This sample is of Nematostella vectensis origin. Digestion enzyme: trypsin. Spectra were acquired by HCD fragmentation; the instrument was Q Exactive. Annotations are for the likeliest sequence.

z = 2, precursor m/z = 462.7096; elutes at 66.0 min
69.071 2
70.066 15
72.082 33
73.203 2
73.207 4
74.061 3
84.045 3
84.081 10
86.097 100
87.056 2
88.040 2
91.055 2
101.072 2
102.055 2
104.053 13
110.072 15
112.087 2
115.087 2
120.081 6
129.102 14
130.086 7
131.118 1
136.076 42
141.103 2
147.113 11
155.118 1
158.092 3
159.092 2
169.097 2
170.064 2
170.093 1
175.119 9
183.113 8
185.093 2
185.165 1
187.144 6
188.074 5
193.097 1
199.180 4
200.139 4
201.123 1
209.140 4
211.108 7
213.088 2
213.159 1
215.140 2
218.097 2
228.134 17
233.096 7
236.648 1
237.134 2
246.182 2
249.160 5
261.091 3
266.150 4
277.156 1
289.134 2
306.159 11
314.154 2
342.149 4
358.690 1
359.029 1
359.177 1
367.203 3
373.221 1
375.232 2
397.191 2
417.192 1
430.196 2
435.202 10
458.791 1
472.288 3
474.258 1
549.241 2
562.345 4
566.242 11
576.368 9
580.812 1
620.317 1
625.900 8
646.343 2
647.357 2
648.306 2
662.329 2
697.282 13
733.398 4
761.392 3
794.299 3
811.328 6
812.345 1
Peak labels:
imm(E-H2O) 84.045
imm(L/I) 86.097
imm(N) 87.056
imm(E) 102.055
imm(M) 104.053
imm(R-NH3) 112.087
y1-NH3 158.092
y1 175.119
a2 200.139
b2-NH3 211.108
b2 228.134
internal ME-CO 233.096
internal ME 261.091
y2-NH3 289.134
y2 306.159
b3-NH3 342.149
b3 359.177
y3-H2O 417.192
y3 435.202
y4 566.242
y5 697.282
y6-NH3 794.299
y6 811.328
Potential peptides:
- LNMMEMR	high
Mods: none
Chemical formula: C36H65N11O11S3
Calculated monoisotopic mass: 923.4027 Da
Error: +2.1 ppm
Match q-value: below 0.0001
From protein: CTP synthase (NEMVEDRAFT_v1g239752, A7RPD3)
Residues: 240-246
Protein's organism: Nematostella vectensis
Observed mass: 923.405 Da